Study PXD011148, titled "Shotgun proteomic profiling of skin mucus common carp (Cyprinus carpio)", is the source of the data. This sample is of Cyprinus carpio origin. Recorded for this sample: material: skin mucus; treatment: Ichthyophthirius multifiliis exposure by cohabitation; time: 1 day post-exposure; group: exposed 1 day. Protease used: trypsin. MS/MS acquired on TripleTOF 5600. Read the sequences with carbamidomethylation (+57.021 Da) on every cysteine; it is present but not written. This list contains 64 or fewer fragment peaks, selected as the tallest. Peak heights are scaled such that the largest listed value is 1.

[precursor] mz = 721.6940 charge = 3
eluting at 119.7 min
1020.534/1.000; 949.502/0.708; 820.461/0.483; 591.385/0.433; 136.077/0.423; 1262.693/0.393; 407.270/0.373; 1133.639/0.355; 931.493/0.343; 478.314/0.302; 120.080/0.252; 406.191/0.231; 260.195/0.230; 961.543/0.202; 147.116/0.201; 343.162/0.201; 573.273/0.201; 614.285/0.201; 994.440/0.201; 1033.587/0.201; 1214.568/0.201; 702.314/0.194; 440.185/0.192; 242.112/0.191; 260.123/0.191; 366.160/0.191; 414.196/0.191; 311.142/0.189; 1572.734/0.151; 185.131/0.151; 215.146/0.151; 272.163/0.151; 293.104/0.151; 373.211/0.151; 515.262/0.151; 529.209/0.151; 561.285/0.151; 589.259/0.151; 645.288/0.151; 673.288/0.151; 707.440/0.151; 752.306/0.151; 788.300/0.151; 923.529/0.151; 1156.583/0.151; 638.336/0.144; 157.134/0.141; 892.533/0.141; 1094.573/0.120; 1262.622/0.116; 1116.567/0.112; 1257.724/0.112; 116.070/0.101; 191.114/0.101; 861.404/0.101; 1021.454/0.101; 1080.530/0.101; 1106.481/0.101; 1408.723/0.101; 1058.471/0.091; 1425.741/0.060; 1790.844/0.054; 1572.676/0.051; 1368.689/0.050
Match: STAISMFYELAENDLAFIK
How sure: 0.99
Error: -0.2 ppm | Precursor neutral mass: 2162.060 Da | Stretches of unproven order: S1-A3, S5-F7, Y8-E9, N13-D14, L15-A16
Marked peaks:
m/z 120.080: imm. F
m/z 136.077: imm. Y
m/z 147.116: y1
m/z 157.134: internal AI-CO
m/z 185.131: internal AI
m/z 242.112: b3-H2O
m/z 260.123: b3
m/z 260.195: y2
m/z 272.163: internal AIS
m/z 343.162: internal NDL
m/z 373.211: b4
m/z 407.270: y3
m/z 414.196: internal NDLA
m/z 440.185: internal FYE
m/z 529.209: internal SMFY
m/z 573.273: b6-H2O
m/z 591.385: y5
m/z 820.461: y7
m/z 931.493: y8-H2O
m/z 949.502: y8
m/z 1020.534: y9
m/z 1133.639: y10
m/z 1214.568: b11
m/z 1408.723: y12-NH3
m/z 1425.741: y12
m/z 1572.676: b14
m/z 1790.844: y15